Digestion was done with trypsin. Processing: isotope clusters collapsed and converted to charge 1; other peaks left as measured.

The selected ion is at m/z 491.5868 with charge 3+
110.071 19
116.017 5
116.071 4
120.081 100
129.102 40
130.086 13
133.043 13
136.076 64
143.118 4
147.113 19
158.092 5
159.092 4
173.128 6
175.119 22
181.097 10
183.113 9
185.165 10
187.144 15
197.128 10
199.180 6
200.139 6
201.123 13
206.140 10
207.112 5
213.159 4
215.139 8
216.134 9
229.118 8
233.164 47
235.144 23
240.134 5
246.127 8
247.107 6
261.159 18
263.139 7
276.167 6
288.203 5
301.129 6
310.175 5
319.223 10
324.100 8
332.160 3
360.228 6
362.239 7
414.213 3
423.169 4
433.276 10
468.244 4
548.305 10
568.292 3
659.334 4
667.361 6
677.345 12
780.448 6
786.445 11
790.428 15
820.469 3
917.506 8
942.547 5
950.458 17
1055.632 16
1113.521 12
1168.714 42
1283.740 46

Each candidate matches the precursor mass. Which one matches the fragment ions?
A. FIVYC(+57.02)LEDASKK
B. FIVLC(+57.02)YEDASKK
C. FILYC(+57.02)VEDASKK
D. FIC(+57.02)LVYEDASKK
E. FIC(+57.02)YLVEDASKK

Answer: A, FIVYC(+57.02)LEDASKK.

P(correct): 0.99
Fragment assignments: 147.113: y1 +K, 362.239: y3 +SK, 433.276: y4 +A, 548.305: y5 +D, 677.345: y6 +E, 790.428: y7 +L, 950.458: y8 +C(+57.02), 1113.521: y9 +Y, 261.159: b2 +FI, 360.228: b3 +V, 129.102: y1-18, 130.086: y1-17, 659.334: y6-18, 233.164: a2, 185.165: IV-28 internal, 213.159: IV internal, 216.134: SK internal, 235.144: VY-28 internal, 263.139: VY internal, 324.100: YC(+57.02) internal, 423.169: VYC(+57.02) internal, 120.081: Imm-F, 133.043: Imm-C(cam), 136.076: Imm-Y